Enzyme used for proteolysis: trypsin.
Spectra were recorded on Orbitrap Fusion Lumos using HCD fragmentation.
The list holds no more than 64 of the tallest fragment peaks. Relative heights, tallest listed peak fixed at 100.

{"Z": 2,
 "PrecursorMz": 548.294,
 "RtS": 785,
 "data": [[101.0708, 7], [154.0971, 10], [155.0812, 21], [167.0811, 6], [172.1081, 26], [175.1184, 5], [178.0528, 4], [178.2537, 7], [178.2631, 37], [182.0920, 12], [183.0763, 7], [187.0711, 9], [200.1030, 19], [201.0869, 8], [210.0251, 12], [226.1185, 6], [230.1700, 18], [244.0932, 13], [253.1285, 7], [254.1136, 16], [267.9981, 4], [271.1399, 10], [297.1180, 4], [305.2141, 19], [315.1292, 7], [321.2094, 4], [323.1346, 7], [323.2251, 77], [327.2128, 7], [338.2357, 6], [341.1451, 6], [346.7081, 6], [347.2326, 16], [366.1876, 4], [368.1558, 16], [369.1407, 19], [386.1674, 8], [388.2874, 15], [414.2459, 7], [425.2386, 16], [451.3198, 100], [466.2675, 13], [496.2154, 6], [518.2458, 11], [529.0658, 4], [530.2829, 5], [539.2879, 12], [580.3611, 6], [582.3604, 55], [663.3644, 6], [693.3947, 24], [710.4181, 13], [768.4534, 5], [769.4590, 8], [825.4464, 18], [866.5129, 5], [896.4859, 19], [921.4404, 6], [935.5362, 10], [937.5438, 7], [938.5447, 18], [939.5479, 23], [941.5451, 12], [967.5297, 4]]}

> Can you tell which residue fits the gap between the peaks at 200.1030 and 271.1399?
Subtraction gives 71.0369, which matches the residue mass of alanine (A) (71.0371).

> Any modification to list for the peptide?
Yes; a TMTpro tag on K7.

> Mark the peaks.
m/z 451.3198: y1
m/z 582.3604: y2
m/z 710.4181: y3
m/z 825.4464: y4
m/z 896.4859: y5
m/z 200.1030: b2
m/z 271.1399: b3
m/z 386.1674: b4
m/z 693.3947: y3-NH3
m/z 182.0920: b2-H2O
m/z 183.0763: b2-NH3
m/z 253.1285: b3-H2O
m/z 254.1136: b3-NH3
m/z 368.1558: b4-H2O
m/z 369.1407: b4-NH3
m/z 496.2154: b5-H2O
m/z 101.0708: a1
m/z 172.1081: a2
m/z 539.2879: precursor-H2O++
m/z 187.0711: internal-AD
m/z 244.0932: internal-DQ
m/z 315.1292: internal-ADQ
m/z 305.2141: tag ion

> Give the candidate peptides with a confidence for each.
QAADQMK[+304.2071]
Match probability: 99%

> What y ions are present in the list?
y1, y2, y3, y4 and y5.

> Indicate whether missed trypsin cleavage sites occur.
None were missed.

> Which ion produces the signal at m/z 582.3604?
The signal at m/z 582.3604 is annotated y2: the last 2 residues (MK), charge 1+.

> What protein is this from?
Radixin (Rdx, P26043), residues 406 to 412.